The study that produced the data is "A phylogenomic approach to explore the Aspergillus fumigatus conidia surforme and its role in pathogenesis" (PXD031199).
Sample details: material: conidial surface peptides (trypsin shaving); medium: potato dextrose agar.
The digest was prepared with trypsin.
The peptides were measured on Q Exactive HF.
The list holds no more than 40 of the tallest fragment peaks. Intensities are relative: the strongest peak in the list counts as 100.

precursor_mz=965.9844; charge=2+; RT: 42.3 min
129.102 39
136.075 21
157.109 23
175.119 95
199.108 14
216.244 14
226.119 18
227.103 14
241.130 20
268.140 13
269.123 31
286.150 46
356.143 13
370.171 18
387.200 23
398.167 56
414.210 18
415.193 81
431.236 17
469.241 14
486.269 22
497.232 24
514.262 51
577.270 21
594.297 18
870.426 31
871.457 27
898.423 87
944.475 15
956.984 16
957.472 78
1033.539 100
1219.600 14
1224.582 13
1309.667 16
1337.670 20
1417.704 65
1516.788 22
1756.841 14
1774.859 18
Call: REEVPTGEPSAALYGAQR [99%]
Modifications: none | Elemental formula: C82H131N25O29 | Precursor error: -0.1 ppm | Explained intensity: 84% | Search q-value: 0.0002 | Neutral mass: 1929.954 Da | Order not fixed by the main ion series: P5-T6, G7-E8, P9-A11, G15-Q17
Peak labels:
129.102 39 unassigned
136.075 21 Imm-Y
157.109 23 y1-H2O
175.119 95 y1
199.108 14 internal PT
216.244 14 unassigned
226.119 18 unassigned
227.103 14 internal EP
241.130 20 unassigned
268.140 13 b2-H2O
269.123 31 b2-NH3
286.150 46 b2
356.143 13 unassigned
370.171 18 unassigned
387.200 23 a3
398.167 56 b3-NH3
414.210 18 y4-NH3
415.193 81 b3
431.236 17 y4
469.241 14 unassigned
486.269 22 a4
497.232 24 b4-NH3
514.262 51 b4
577.270 21 b11 2+
594.297 18 y5
870.426 31 a8
871.457 27 unassigned
898.423 87 b8
944.475 15 unassigned
956.984 16 parent-H2O 2+
957.472 78 parent-NH3 2+
1033.539 100 y10
1219.600 14 y12
1224.582 13 b12
1309.667 16 a13
1337.670 20 b13
1417.704 65 y14
1516.788 22 unassigned
1756.841 14 b17
1774.859 18 y17